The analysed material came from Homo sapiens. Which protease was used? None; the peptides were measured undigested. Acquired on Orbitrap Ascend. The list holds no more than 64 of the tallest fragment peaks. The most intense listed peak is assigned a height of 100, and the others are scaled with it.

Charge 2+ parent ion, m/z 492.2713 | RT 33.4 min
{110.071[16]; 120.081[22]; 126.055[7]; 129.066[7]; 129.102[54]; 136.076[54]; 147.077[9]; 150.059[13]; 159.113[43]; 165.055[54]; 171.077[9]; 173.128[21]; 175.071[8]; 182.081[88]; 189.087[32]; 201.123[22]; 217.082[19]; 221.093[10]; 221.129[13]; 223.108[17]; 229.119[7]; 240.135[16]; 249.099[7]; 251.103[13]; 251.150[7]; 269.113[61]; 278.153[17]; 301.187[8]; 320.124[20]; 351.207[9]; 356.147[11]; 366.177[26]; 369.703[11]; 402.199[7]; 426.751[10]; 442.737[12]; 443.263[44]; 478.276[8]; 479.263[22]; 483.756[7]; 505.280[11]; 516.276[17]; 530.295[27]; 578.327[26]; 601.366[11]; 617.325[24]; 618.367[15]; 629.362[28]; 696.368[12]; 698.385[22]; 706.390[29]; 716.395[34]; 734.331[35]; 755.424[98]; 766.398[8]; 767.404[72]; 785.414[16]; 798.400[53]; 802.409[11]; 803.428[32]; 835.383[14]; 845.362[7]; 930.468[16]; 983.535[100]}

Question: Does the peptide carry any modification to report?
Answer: The answer is no.

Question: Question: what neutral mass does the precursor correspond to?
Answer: The expression (m/z − 1.00728) × 2 evaluates to 982.528 Da.

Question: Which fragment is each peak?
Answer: 150.059: y1 +M, 278.153: y2 +K, 505.280: y4 +VQ, 618.367: y5 +L, 755.424: y6 +H, 442.737: y7^2+ +E, 229.119: b2 +VE, 366.177: b3 +H, 479.263: b4 +L, 240.135: b4^2+, 578.327: b5 +V, 706.390: b6 +Q, 369.703: y6-17^2+, 201.123: a2, 483.756: prec-17^2+, 983.535: prec, 478.276: internal-HLVQ, 110.071: immonium H

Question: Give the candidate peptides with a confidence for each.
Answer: VEHLVQKM, 99%

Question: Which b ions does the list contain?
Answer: b2, b3, b4, b5 and b6.

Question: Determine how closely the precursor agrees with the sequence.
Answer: Taking 492.2708 as the calculated m/z, the error equals +1.1 ppm.

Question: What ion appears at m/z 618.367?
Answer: The ion at m/z 618.367 is y5, corresponding to the last 5 residues (LVQKM), charge 1+.